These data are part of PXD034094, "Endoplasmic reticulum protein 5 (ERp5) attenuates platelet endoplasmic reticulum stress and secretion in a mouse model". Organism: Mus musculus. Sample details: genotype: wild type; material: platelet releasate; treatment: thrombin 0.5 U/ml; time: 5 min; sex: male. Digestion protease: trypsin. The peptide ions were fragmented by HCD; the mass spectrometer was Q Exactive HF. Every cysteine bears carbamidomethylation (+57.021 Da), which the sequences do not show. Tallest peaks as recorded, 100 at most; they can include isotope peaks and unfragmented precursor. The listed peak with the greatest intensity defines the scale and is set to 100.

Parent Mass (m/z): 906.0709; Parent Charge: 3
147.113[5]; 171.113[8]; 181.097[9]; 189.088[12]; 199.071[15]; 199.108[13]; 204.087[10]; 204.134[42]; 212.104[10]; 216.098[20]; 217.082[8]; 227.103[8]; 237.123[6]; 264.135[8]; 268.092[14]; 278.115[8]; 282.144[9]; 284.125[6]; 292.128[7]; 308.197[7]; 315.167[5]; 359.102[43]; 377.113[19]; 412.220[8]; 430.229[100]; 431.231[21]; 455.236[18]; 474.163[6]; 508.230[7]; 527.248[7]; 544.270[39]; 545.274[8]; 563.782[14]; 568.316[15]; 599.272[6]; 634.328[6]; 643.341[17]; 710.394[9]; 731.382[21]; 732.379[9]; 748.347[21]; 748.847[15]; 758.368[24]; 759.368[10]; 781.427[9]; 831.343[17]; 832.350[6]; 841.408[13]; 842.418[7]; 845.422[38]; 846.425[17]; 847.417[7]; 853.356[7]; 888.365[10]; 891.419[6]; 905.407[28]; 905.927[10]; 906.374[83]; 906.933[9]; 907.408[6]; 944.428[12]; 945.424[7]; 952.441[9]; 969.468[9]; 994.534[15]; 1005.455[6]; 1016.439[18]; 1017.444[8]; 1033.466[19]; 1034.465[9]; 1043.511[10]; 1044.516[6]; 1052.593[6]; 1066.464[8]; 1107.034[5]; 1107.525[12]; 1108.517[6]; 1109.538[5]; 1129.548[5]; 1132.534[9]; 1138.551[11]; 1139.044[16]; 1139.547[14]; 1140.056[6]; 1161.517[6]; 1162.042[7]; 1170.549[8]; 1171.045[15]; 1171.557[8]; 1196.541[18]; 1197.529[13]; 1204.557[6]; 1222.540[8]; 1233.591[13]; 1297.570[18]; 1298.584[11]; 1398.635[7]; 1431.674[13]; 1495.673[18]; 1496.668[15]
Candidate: DTCPPLM(ox)LYNPTTYQM(ox)DVNPEGK - near certain, 99%
Elemental formula: C116H178N28O41S3; Monoisotopic mass: 2715.1866 Da; Explained intensity: 65%; Bonds covered: 16 of 22; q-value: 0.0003; Protein match: Epidermal growth factor receptor (Egfr, Q01279); Residues the ladder does not order: D1-T2, P5-M7, Y9-N10, Q15-M16, P20-E21
Annotated peaks:
147.113	y1
171.113	int(PT-CO)
181.097	int(PT-H2O)
189.088	a2
199.071	b2-H2O
199.108	int(PT)
204.134	y2
212.104	int(NP)
217.082	b2
227.103	int(PE)
264.135	int(YQ-CO)
278.115	int(YN)
284.125	int(PEG)
292.128	int(YQ)
308.197	int(PPL)
315.167	y3-H2O
359.102	b3-H2O
377.113	b3
412.220	y4-H2O
430.229	y4
431.231	y4 M+1
474.163	b4
508.230	y9-H2O²⁺
527.248	y5-NH3
544.270	y5
545.274	y5 M+1
568.316	int(PPLM(ox)L)
634.328	int(PLM(ox)LY)
643.341	y6
731.382	int(PPLM(ox)LY)
732.379	int(PPLM(ox)LY) M+1
748.347	y13²⁺
748.847	y13²⁺ M+1
758.368	y7
759.368	y7 M+1
831.343	b7
832.350	b7 M+1
841.408	y8-CH4SO
842.418	y8-CH4SO M+1
888.365	y8-NH3
944.428	b8
945.424	b8 M+1
969.468	y9-CH4SO
1016.439	y9-NH3
1017.444	y9-NH3 M+1
1033.466	y9
1034.465	y9 M+1
1132.534	y10-CH4SO
1138.551	y20-CH4SO²⁺
1139.044	y20-CH4SO²⁺ M+1
1139.547	y20-CH4SO²⁺ M+2
1140.056	y20-CH4SO²⁺ M+3
1162.042	y20-NH3²⁺
1170.549	y20²⁺
1171.045	y20²⁺ M+1
1196.541	y10
1297.570	y11
1298.584	y11 M+1
1398.635	y12
1431.674	y13-CH4SO
1495.673	y13
1496.668	y13 M+1